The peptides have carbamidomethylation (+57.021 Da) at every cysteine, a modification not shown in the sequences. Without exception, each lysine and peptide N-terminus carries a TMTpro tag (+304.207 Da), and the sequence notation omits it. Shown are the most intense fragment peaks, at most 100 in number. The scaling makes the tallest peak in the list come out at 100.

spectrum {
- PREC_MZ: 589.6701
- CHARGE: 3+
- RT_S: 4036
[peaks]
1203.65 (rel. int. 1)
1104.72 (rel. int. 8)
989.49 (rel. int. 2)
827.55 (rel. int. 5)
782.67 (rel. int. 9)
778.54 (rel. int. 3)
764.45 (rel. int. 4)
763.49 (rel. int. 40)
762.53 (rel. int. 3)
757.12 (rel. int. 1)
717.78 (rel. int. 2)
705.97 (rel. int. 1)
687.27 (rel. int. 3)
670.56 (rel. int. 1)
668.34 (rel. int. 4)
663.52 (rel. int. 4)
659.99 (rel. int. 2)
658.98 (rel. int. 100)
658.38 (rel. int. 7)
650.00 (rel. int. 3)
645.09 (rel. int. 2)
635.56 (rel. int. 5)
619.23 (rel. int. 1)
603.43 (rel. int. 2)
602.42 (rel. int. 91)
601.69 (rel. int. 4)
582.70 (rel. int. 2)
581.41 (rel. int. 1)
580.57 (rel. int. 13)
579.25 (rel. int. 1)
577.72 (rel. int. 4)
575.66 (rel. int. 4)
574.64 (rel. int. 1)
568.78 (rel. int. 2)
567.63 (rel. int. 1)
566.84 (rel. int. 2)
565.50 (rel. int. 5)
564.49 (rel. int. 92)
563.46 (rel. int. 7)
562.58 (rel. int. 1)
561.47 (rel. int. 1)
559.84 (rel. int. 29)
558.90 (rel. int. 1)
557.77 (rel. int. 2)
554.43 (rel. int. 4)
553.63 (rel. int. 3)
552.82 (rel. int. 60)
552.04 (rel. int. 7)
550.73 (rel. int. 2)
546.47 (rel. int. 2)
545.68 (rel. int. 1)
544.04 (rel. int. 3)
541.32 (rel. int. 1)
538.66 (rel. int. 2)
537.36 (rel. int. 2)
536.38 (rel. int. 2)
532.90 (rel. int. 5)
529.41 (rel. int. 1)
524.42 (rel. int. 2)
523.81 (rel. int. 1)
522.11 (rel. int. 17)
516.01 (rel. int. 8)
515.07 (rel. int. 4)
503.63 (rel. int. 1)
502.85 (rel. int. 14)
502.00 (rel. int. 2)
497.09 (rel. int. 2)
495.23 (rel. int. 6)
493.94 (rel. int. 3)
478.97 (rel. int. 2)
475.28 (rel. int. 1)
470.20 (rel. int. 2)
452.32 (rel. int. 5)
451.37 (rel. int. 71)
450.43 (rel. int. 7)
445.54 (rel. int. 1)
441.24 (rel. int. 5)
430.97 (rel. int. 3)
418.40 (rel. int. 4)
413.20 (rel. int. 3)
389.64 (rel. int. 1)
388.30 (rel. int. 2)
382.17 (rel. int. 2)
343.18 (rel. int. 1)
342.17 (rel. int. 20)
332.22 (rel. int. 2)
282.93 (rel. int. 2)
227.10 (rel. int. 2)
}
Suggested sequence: IGCQPEDVLK
Certainty: 0.99
Next best: nothing close
Modifications: only the fixed ones; Elemental formula: C65[13C]14H133N15[15N]4O23S; Calculated monoisotopic mass: 1765.9894 Da; Precursor mass error: -0.5 ppm; Intensity explained: 67%; Cleavages seen: 8 of 9; Species: Streptomyces venezuelae; Cleavage: one end was not made by the enzyme; Residues the ladder does not order: G2-C3
Fragment assignments: 658.98 (b9(2+)), 564.49 (y2), 602.42 (b8(2+)), 451.37 (y1), 552.82 (b7(2+)), 763.49 (b4), 502.85 (y6(2+)), 1104.72 (b7), 635.56 (b3), 565.50 (y2+i), 452.32 (y1+i), 663.52 (y3), 418.40 (b1), 764.45 (b4+i), 778.54 (y4), 650.00 (b9-H2O(2+)), 430.97 (b5(2+)), 546.47 (y2-H2O)

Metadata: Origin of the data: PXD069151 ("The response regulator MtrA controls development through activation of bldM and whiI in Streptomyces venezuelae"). The sample derives from Streptomyces venezuelae. Mycelium from 5-day agar colonies lysed (SDS, French press, boiling), methanol/chloroform precipitated, trypsin digested, TMT16plex (12 channels) labelled, pooled, high-pH reversed-phase fractionated, analysed on Orbitrap Eclipse with RTS. Experimental condition: strain: NRRL B-65442; material: mycelium from agar colonies; time: 5 days; mixed channels: wild type and mtrA deletion, each on MYM agar and R2YE agar; genome: NZ_CP018074.1. For digestion, trypsin was used. Instrument used: Orbitrap Eclipse. Fragmentation used: CID. Fragment m/z values are accurate only to about 0.5.